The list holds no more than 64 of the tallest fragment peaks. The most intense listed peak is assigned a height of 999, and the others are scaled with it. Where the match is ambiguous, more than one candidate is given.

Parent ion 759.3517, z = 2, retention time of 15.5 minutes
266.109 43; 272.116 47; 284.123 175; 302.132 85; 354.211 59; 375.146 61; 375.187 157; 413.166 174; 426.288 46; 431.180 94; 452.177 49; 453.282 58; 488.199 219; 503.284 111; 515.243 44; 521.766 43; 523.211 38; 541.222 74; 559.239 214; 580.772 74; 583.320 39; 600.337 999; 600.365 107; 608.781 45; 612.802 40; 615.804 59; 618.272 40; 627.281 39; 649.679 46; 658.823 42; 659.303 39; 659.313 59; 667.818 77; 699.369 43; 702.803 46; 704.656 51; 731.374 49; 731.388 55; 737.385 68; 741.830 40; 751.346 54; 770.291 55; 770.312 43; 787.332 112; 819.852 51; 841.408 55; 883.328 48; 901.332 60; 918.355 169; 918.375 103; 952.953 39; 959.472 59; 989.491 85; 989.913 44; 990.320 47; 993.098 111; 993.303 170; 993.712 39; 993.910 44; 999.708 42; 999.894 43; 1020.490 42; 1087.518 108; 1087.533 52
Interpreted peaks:
  284.123 b3-H2O
  302.132 b3
  375.187 y3
  413.166 b4-H2O
  431.180 b4
  453.282 int(PKQV)
  488.199 b5
  503.284 y4
  541.222 b6-H2O
  559.239 b6
  583.320 y5-NH3
  600.337 y5
  608.781 y11^2
  627.281 b12-H2O^2
  659.313 y12^2
  731.374 y6
  770.291 b8-NH3
  787.332 b8
  901.332 b9-NH3
  918.355 b9
  959.472 y8
  1087.518 y10
Putative peptide: (+42.01)-ASTEGANNMPKQVE
Confidence in the match: 99%
Error: +4.0 ppm | Intensity explained: 57% | Protein's organism: Mus musculus

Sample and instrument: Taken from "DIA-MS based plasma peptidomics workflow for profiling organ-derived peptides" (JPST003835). Sample source (organism): Mus musculus. No digest: the peptides were measured without adding a protease. The peptides were measured on timsTOF HT.